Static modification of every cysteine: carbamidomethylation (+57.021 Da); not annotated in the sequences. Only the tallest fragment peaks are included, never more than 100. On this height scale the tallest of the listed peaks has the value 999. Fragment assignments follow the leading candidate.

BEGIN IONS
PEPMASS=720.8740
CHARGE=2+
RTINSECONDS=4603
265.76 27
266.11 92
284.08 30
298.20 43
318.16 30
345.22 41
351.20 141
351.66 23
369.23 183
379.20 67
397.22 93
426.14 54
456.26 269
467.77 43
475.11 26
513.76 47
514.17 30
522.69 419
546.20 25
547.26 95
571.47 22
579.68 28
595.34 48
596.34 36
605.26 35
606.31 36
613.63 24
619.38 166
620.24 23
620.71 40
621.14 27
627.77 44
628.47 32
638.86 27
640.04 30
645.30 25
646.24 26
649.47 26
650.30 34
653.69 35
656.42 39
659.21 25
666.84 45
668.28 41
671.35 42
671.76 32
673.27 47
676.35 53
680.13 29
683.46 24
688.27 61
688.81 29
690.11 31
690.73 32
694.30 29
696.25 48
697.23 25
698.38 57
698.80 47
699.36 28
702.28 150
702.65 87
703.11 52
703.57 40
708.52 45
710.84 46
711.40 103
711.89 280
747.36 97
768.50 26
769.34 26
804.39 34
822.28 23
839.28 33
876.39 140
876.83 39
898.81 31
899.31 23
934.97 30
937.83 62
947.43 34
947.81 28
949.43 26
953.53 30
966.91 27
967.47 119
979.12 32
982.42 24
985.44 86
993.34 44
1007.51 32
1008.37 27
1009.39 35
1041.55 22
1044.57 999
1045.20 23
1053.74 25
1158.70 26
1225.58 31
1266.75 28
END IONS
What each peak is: y9+ at 1044.57, y9++ at 522.69, precursor-H2O++ at 711.89, y4+ at 456.26, a4+ at 369.23, y5+ at 619.38, y7+ at 876.39, b9-H2O+ at 967.47, y6+ at 747.36, b6-H2O+ at 547.26, b4+ at 397.22, b3-H2O+ at 266.11, b9+ at 985.44, b4-H2O+ at 379.20, b7-H2O+ at 676.35, y8+ at 947.43, b8-H2O+ at 804.39, b3+ at 284.08, b7+ at 694.30, b8+ at 822.28, y5+ isotope at 620.24
First choice: EGPLPAEQYPALR
Confidence in the match: almost certain
Lower-ranked matches: none close
Chemical formula: C65H101N17O20; Theoretical neutral mass: 1439.7409 Da; Mass error: -5.2 ppm; Cleavages seen: 7 of 12; Protein match: Cytosol aminopeptidase domain-containing protein (AB1Y20_005256, A0AB34J5C9); Position in protein: 217-229; Protein's organism: Prymnesium parvum; Neutral mass: 1439.733 Da; Order not shown by the fragments: E1-P3, P10-R13

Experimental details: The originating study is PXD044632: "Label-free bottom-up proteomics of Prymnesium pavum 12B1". The sample material stems from Prymnesium parvum. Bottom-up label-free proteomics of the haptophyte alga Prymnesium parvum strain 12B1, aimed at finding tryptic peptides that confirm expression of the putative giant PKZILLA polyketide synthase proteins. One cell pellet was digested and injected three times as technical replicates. The digestion used trypsin. The instrument was Orbitrap Fusion, and the fragmentation method was CID. Fragment tolerance: 0.5 m/z.